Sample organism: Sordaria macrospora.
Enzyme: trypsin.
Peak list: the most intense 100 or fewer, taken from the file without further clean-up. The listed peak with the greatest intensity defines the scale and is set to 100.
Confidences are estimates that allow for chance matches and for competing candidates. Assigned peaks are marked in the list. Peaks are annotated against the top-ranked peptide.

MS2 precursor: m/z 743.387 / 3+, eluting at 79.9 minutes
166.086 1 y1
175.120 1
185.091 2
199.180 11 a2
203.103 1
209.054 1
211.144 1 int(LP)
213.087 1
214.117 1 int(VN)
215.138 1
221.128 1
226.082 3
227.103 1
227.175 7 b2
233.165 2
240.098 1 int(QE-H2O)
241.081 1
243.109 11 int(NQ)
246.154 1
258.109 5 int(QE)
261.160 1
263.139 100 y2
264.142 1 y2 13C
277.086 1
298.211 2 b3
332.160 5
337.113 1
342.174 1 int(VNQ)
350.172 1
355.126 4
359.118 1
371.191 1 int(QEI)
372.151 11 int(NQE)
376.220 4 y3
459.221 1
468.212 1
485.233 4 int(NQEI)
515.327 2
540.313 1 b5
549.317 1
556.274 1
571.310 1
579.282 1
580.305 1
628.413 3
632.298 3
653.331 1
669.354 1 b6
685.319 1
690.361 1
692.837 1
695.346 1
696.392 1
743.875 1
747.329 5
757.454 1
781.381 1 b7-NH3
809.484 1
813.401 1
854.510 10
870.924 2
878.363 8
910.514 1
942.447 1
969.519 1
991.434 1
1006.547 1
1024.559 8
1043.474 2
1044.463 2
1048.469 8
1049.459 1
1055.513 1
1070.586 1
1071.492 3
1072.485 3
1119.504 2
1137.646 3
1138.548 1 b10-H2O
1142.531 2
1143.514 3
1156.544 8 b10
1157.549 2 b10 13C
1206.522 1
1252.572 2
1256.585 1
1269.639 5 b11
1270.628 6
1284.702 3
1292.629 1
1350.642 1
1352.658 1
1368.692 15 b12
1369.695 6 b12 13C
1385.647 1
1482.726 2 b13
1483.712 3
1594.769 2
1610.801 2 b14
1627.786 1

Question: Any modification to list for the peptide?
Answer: No, none.

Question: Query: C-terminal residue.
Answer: Residue: phenylalanine (F).

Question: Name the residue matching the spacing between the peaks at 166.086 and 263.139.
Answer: The match is proline (P): gap 97.053, residue mass 97.053.

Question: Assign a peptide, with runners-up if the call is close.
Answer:
  IIANQEEKDDLVNQEILPF, 99%

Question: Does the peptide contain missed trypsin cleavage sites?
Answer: The chain stayed uncut after K8, which makes 1.

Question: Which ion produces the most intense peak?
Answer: m/z 263.139 is identified as y2, representing the last 2 residues (PF), charge 1+.

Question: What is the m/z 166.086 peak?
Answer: m/z 166.086 = y1; the last residue (F), charge 1+.

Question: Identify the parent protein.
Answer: RSC complex subunit Rsc7 (SMACR_02795, A0A8S9A1W3), residues 227 to 245.